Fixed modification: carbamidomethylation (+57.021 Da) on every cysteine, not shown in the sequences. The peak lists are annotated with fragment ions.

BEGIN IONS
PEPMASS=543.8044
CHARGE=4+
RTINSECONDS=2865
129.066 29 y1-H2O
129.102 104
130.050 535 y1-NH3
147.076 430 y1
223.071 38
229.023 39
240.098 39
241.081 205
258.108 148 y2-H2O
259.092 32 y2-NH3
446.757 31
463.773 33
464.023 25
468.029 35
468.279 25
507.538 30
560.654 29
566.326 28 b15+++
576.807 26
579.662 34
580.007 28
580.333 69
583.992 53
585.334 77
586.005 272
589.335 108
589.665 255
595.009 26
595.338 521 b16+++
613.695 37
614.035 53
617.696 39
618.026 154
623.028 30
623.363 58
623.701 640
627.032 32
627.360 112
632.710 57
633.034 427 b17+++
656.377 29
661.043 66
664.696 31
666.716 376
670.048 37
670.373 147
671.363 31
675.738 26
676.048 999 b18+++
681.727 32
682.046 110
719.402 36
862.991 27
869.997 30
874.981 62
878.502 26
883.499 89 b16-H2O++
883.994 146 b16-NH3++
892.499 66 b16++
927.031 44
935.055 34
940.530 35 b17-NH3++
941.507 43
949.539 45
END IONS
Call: KNVVGARRSSWRVISSIEQ (prob. 90%)
Modifications: none
Formula: C93H158N32O28
Share of listed intensity explained: 46%
Bonds covered: 4 of 18
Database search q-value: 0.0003
Precursor neutral mass: 2171.188 Da
Order taken from the database: K1-S15

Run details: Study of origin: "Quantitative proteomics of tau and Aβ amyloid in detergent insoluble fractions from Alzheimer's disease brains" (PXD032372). Origin (species): Homo sapiens. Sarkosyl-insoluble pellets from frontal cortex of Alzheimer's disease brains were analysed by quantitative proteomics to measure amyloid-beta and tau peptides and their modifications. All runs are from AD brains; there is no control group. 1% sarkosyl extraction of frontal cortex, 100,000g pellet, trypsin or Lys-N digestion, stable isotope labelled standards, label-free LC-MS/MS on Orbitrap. Experimental condition: material: frontal cortex; clinical group: Alzheimer's disease. Proteolysis: Lys-N. Setup: Orbitrap Eclipse, HCD.